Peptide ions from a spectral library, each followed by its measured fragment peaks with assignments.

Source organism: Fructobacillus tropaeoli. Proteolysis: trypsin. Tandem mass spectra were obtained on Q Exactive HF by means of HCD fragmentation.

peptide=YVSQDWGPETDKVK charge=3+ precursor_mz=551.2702
ion at 55.055, 1
ion at 60.045, 8 imm(S)
ion at 70.066, 15 imm(P)
ion at 72.081, 22 imm(V)
ion at 84.045, 2 imm(E-H2O)
ion at 84.081, 7 imm(K-NH3)
ion at 86.097, 13
ion at 91.055, 2
ion at 101.071, 3 imm(Q)
ion at 105.059, 1
ion at 105.066, 14
ion at 119.049, 3
ion at 127.086, 2 int. GP-CO
ion at 129.102, 10 y1-H2O
ion at 130.065, 11
ion at 130.086, 4 y1-NH3
ion at 132.081, 1
ion at 136.076, 100 imm(Y)
ion at 147.044, 1
ion at 147.113, 9 y1
ion at 155.081, 2 int. GP
ion at 159.092, 13 imm(W)
ion at 159.113, 6 int. VS-CO
ion at 181.060, 4
ion at 187.107, 11 int. VS
ion at 190.122, 2
ion at 199.071, 3
ion at 199.107, 2 int. PE-CO
ion at 216.098, 17 int. SQ
ion at 227.103, 2 int. PE
ion at 235.144, 63 a2
ion at 244.093, 3 int. QD
ion at 246.180, 3 y2
ion at 263.139, 9 b2
ion at 274.120, 3 int. DW-CO
ion at 284.125, 1 int. GPE
ion at 300.192, 1
ion at 302.115, 2 int. DW
ion at 303.726, 4
ion at 313.116, 1 int. SQD-H2O
ion at 314.098, 6
ion at 331.124, 18 int. SQD
ion at 374.275, 5 y3
ion at 385.169, 1 int. GPET
ion at 408.727, 2 y7++
ion at 417.248, 2
ion at 430.189, 1
ion at 443.178, 2 int. PETD
ion at 444.244, 1 int. TDKV
ion at 489.209, 2
ion at 489.300, 2 y4
ion at 500.194, 1
ion at 571.269, 2 int. PETDK
ion at 574.227, 2
ion at 590.351, 5 y5
ion at 628.288, 1
ion at 695.836, 1
ion at 719.398, 1 y6
ion at 727.361, 1
ion at 816.447, 3 y7
ion at 873.474, 3 y8
Certainty: 99%

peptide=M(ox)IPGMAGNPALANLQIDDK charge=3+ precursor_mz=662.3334
ion at 56.050, 2
ion at 70.066, 100 imm(P)
ion at 70.070, 2
ion at 72.081, 16
ion at 84.045, 3 imm(Q-NH3)
ion at 84.081, 3 imm(K-NH3)
ion at 86.097, 43 imm(L/I)
ion at 87.056, 7 imm(N)
ion at 98.061, 3
ion at 101.071, 3 imm(Q)
ion at 104.053, 3 imm(M)
ion at 120.081, 3
ion at 124.111, 1
ion at 126.055, 4
ion at 129.102, 4 y1-H2O
ion at 130.087, 2 y1-NH3
ion at 136.076, 2
ion at 141.102, 6 int. PA-CO
ion at 147.113, 3 y1
ion at 155.081, 3 int. PG
ion at 167.081, 2
ion at 169.097, 4 int. PA
ion at 169.133, 12
ion at 172.071, 2 int. GN
ion at 175.119, 8
ion at 183.149, 26 int. IP-CO
ion at 186.087, 2 int. AN
ion at 195.112, 2
ion at 200.139, 1 int. NL-CO
ion at 211.144, 15 int. IP
ion at 212.047, 23
ion at 227.103, 5
ion at 228.133, 1 int. NL
ion at 233.132, 47 a2
ion at 233.158, 2
ion at 243.106, 2 int. AGN
ion at 261.126, 11 b2
ion at 262.140, 6 y2
ion at 282.178, 2 int. PAL
ion at 286.120, 3 int. PGM
ion at 299.171, 2 int. LAN
ion at 303.754, 4
ion at 324.155, 2
ion at 356.191, 1 int. NLQ
ion at 357.160, 2 int. PGMA
ion at 377.164, 5 y3
ion at 379.204, 1
ion at 414.182, 2 int. PGMAG
ion at 437.238, 2
ion at 483.200, 2
ion at 490.249, 5 y4
ion at 511.198, 5
ion at 516.313, 4
ion at 528.226, 6 b5-H2O
ion at 546.237, 2 b5
ion at 556.796, 2
ion at 605.327, 10
ion at 617.275, 2 b6
ion at 618.310, 2 y5
ion at 696.316, 2
ion at 773.422, 1
ion at 788.340, 4 b8
ion at 845.435, 1 y7
ion at 1850.909, 1
Certainty: 98%

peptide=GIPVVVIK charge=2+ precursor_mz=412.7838
ion at 56.050, 4
ion at 69.070, 4
ion at 70.066, 57 imm(P)
ion at 72.081, 6 imm(V)
ion at 74.060, 2
ion at 75.056, 12
ion at 84.045, 2
ion at 84.081, 10 imm(K-NH3)
ion at 86.097, 100 imm(L/I)
ion at 86.102, 1
ion at 104.053, 7
ion at 110.072, 8
ion at 120.080, 2
ion at 129.102, 15 y1-H2O
ion at 130.086, 9 y1-NH3
ion at 136.075, 2
ion at 143.118, 93 a2
ion at 143.129, 2
ion at 147.112, 18 y1
ion at 155.081, 2
ion at 156.077, 17
ion at 157.132, 3
ion at 169.133, 33 int. PV-CO
ion at 171.112, 11 b2
ion at 183.112, 2
ion at 185.128, 3
ion at 185.165, 5 int. VI-CO
ion at 195.087, 2
ion at 197.108, 2
ion at 197.128, 24 int. PV
ion at 199.146, 7 int. VV
ion at 199.180, 26
ion at 200.103, 6
ion at 213.098, 12
ion at 213.159, 3 int. VI
ion at 217.137, 5
ion at 227.175, 11
ion at 228.134, 8
ion at 245.131, 3
ion at 254.150, 2
ion at 260.197, 14 y2
ion at 270.179, 2
ion at 271.176, 5
ion at 284.136, 7
ion at 285.191, 4
ion at 296.196, 31 int. PVV
ion at 298.212, 4 int. VVV
ion at 299.169, 6
ion at 303.721, 4
ion at 303.762, 2
ion at 313.187, 3
ion at 316.168, 3
ion at 327.731, 12 y6++
ion at 355.171, 8
ion at 359.263, 9 y3
ion at 367.272, 8
ion at 395.264, 27 int. PVVV
ion at 458.332, 23 y4
ion at 468.256, 5
ion at 480.352, 2
ion at 508.349, 3 int. PVVVI
ion at 557.402, 10 y5
ion at 599.292, 4
ion at 654.455, 16 y6
Certainty: 99%